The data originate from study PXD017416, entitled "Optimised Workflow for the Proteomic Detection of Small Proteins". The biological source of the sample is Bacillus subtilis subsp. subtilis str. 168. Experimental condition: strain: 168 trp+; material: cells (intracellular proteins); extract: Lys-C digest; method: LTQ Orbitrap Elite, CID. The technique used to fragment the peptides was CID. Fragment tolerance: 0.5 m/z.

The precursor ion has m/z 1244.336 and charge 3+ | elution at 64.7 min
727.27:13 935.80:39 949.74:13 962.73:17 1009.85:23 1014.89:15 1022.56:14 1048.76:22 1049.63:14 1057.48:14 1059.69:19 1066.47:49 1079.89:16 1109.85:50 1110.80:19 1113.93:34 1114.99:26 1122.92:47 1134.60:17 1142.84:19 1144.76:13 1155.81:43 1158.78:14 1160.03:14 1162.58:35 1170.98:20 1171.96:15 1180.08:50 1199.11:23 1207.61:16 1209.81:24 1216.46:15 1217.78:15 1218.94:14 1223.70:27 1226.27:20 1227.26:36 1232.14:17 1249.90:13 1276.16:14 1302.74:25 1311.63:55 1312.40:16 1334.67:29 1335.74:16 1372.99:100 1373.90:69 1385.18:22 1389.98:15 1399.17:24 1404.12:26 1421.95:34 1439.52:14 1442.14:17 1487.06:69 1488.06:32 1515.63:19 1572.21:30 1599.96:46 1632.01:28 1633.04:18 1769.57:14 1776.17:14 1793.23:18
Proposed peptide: LEELGVHAIM(ox)PGASPIGSGQ(deam)GILNPLNLSFIIEQAK
Conf.: moderate, 75%
Other contenders: something unlisted (very weak, 25%)
Fragment ions: 935.80 y8, 1048.76 y9, 1162.58 y10, 1372.99 y12, 1487.06 y13, 1599.96 y14, 1155.81 y22²⁺, 1311.63 y26²⁺, 1442.14 y28²⁺, 962.73 b9, 1109.85 b10, 1334.67 b13, 1421.95 b14, 1632.01 b16, 1776.17 b18, 1066.47 b22²⁺, 1180.08 b24²⁺, 1399.17 b28²⁺, 1793.23 b35²⁺, 1144.76 y10-H2O, 1389.98 b28-H2O²⁺, 1049.63 y9+i, 1110.80 b10+i, 1335.74 b13+i, 1373.90 y12+i, 1488.06 y13+i, 1633.04 b16+i